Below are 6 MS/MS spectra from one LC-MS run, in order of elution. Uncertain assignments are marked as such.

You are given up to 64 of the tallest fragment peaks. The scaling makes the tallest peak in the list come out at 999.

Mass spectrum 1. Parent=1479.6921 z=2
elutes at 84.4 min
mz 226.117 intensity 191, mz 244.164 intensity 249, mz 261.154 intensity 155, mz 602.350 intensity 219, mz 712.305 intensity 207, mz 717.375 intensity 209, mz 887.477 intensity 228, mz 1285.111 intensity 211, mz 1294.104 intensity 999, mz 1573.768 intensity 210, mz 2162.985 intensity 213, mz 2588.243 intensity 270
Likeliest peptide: ATAQPPTETGESSQAEEN[+0.9840]IEAVDETKPK - 0.65; alternatively ATAQPPTETGESSQ[+0.9840]AEENIEAVDETKPK - 0.10; alternatively other - 0.25
What each peak is, assuming the first:
y24++ 1294.104
y2 244.164
y8 887.477
y5 602.350
y20 2162.985
y24-H2O++ 1285.111
y14 1573.768
y6 717.375
b3-H2O 226.117

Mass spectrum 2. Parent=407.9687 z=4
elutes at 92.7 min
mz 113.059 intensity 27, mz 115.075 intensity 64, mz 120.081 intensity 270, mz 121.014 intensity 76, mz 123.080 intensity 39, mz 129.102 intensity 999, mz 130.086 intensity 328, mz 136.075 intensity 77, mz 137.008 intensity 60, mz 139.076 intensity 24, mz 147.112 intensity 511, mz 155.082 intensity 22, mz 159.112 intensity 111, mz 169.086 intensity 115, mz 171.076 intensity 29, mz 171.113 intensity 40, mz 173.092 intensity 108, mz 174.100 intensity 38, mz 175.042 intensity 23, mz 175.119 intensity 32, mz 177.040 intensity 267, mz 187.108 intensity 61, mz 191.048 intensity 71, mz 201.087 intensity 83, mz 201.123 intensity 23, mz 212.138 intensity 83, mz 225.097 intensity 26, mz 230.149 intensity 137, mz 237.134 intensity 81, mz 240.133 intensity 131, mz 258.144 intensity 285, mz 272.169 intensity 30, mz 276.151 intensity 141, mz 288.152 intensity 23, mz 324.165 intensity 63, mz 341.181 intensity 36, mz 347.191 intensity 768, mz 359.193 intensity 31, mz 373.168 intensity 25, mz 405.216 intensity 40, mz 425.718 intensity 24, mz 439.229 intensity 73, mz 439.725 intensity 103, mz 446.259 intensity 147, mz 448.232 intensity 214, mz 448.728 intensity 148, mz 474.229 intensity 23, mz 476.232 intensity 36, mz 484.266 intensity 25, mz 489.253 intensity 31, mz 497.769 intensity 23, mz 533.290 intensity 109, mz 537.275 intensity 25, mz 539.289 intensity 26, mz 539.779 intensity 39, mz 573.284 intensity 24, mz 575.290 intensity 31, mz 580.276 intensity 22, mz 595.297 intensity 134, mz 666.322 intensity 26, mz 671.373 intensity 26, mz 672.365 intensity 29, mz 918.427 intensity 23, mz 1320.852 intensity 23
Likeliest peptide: TKEN[+0.9840]VVHSVTSVAEK - 0.85; alternatively TKENVVHSVTSVAEK picked at isotope +1 - 0.05
What each peak is, assuming the first:
y1-H2O 129.102
y3 347.191
y1 147.112
y1-NH3 130.086
y2-H2O 258.144
b8++ 448.728
y4 446.259
y2 276.151
b2 230.149
internal SV-CO 159.112
y5 533.290
internal AE-CO 173.092
b8-H2O++ 439.725
b2-H2O 212.138
internal AE 201.087
internal VH 237.134
internal VHS 324.165
internal SV 187.108
internal VA 171.113
b7++ 405.216
b10-H2O++ 539.779
y3++ 174.100
b3-H2O 341.181
b3 359.193
b9-H2O++ 489.253
b6 672.365
internal HS 225.097
internal KEN[+0.9840] 373.168
b5 573.284
internal SVT 288.152
internal VT 201.123

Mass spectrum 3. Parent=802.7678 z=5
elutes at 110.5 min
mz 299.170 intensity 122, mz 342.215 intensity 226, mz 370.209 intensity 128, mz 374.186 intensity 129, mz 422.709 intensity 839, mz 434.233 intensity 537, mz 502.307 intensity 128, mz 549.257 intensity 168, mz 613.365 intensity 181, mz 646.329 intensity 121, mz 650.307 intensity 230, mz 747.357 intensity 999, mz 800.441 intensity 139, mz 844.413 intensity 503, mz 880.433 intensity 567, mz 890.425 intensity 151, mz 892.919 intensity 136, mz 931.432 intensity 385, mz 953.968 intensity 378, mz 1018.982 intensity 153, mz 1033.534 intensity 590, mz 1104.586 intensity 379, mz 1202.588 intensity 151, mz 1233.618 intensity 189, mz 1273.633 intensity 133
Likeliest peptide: EETGHLM[+15.9949]QAEDTSHHAAPMSVPEPHAATVSPPTDGTTR picked at isotope +1 - 0.30; alternatively EETGHLMQAEDTSHHAAPM[+15.9949]SVPEPHAATVSPPTDGTTR picked at isotope +1 - 0.15; alternatively other - 0.55
What each peak is, assuming the first:
y7 747.357
y8++ 422.709
y4 434.233
y8 844.413
y9 931.432
y6 650.307
y5 549.257
y12 1202.588
y13 1273.633
y7++ 374.186

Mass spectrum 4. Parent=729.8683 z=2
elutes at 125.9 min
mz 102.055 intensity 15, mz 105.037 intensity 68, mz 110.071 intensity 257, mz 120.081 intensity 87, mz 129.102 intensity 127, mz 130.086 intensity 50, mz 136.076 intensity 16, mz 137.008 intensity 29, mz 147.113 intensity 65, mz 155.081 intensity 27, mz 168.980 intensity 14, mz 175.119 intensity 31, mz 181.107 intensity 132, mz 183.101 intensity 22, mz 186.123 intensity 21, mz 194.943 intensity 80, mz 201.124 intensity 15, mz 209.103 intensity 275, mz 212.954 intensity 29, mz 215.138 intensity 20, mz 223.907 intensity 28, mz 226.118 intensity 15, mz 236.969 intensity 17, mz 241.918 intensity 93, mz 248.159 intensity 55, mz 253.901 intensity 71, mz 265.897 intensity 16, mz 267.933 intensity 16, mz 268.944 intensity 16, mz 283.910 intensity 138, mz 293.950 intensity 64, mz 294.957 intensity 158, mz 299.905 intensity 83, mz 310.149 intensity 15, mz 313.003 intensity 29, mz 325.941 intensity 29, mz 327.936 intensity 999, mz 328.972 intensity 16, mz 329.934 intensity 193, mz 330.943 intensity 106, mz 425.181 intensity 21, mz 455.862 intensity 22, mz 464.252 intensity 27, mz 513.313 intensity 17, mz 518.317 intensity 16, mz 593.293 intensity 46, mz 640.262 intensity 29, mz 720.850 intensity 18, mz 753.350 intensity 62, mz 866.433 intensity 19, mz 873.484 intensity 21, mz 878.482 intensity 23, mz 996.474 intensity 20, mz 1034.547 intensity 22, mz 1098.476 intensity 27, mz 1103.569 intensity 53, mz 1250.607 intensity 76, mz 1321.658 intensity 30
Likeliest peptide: HATDTNLIECLTK - 0.99
What each peak is:
b2 209.103
imm H 110.071
a2 181.107
y1-H2O 129.102
y11 1250.607
y1 147.113
b7 753.350
y2 248.159
y1-NH3 130.086
y5 593.293
y12 1321.658
b6 640.262
y4 464.252
b10 1098.476
y9 1034.547
b4 425.181
b8 866.433
p-H2O++ 720.850
b3 310.149
imm E 102.055

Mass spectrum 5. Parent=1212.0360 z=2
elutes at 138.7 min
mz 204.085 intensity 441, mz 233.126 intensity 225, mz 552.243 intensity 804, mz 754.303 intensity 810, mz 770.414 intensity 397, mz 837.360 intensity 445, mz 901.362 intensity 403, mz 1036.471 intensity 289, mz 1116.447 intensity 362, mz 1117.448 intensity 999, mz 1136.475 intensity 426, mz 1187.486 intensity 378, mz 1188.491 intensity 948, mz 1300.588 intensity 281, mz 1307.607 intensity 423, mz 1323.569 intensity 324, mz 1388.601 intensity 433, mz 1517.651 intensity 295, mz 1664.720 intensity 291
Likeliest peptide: IKSGEEDFESLASQ[+0.9840]FSDC[+57.0215]SSAK - 0.70; alternatively other - 0.30
What each peak is:
y10 1117.448
y11 1188.491
y7 754.303
y5 552.243
y13 1388.601
y8 901.362
y14 1517.651
y15 1664.720

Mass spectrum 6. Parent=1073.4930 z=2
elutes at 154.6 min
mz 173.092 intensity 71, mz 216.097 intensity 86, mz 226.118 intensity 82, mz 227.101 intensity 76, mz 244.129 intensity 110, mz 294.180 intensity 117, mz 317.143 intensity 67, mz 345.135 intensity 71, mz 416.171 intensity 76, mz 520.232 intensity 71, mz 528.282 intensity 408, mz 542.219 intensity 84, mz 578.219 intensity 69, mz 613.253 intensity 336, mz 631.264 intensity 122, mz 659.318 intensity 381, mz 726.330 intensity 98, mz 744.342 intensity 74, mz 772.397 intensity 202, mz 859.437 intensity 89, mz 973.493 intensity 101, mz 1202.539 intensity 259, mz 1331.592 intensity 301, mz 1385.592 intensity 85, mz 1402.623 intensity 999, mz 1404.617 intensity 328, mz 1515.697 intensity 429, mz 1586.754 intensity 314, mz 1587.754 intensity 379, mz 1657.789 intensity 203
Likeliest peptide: GDSQTAAIAENN[+0.9840]NSIMSFFK - 0.45; alternatively GDSQTAAIAEN[+0.9840]NNSIMSFFK - 0.30; alternatively GDSQTAAIAENNN[+0.9840]SIMSFFK - 0.20
What each peak is, assuming the first:
y12 1402.623
y13 1515.697
y4 528.282
y5 659.318
y14 isotope 1587.754
b7-H2O 613.253
y14 1586.754
y11 1331.592
y10 1202.539
y15 1657.789
y6 772.397
b7 631.264
y2 294.180
internal TAA 244.129
y8 973.493
b8-H2O 726.330
y7 859.437
internal SQ 216.097
y12-NH3 1385.592
b6-H2O 542.219
internal TAA-H2O 226.118
b8 744.342
internal TA 173.092
internal SQT 317.143

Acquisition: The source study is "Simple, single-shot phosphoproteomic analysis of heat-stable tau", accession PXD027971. Organisms in this study: Macaca mulatta and Rattus norvegicus. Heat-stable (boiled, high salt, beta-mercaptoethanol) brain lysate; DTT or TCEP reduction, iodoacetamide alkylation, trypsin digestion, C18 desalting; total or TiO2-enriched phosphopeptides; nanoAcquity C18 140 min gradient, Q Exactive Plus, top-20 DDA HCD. Experimental condition: material: dorsolateral prefrontal cortex; time: 28.6 years of age; age group: aged; extract: heat-stable fraction, total lysate (unenriched). Peptides were produced with trypsin as the protease.